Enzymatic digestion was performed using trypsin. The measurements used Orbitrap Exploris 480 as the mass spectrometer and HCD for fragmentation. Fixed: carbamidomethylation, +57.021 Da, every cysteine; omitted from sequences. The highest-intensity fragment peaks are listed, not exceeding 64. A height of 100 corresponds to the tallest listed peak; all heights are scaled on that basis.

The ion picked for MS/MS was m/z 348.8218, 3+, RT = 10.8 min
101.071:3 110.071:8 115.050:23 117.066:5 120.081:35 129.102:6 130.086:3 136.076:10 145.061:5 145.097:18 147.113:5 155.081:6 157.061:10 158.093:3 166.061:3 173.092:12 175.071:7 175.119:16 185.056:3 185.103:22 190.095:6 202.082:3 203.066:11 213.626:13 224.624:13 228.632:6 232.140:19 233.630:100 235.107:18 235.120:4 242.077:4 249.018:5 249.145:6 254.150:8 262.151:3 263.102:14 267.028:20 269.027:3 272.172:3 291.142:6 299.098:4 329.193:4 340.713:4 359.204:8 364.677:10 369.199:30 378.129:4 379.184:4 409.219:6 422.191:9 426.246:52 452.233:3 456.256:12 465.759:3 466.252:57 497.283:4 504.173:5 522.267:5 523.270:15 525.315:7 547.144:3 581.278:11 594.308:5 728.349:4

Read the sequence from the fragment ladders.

Precursor: m/z 348.8218; charge: 3+; neutral mass: 1043.444 Da.

y ions: C-terminus first, starting mass water plus a proton (19.018):
y1 175.119: +156.101 = R
y2 232.140: +57.021 = G
y3 369.199: +137.059 = H
y4 466.252: +97.053 = P
y5 581.278: +115.026 = D
y6 728.349: +147.071 = F
The last y ion falls 316.10 short of MH+, which corresponds to a gap of unknown composition

b series, N-terminal residue first, counted from a proton (1.007):
b 115.050: +114.043 = a mass that would fit N, or G + G
b 202.082: +87.032 = S

b 202.082 plus y 728.349 differs from the neutral mass plus two protons by 115.03 = D

Result: [gap 114.043]SDFDPHGR, incomplete where a mass is shown.

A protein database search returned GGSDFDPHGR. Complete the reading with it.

The gap of 114.043 is GG, calculated 114.043.
Whole peptide: calculated 1043.442 Da, measured 1043.444.

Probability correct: 99%
Ions assigned: imm. H (110.07), b2 (115.05), int(GS-CO) (117.07), imm. F (120.08), int(GS) (145.06), y1-NH3 (158.09), int(SD-CO) (175.07), y1 (175.12), int(SD-H2O) (185.06), y3++ (185.10), b3 (202.08), int(SD) (203.07), y2 (232.14), y4++ (233.63), int(DF-CO) (235.11), int(PH) (235.12), int(DF) (263.10), y5++ (291.14), b4-H2O (299.10), y6++ (364.68), y3 (369.20), int(DFD) (378.13), y7++ (422.19), y4 (466.25), y5 (581.28), y6 (728.35)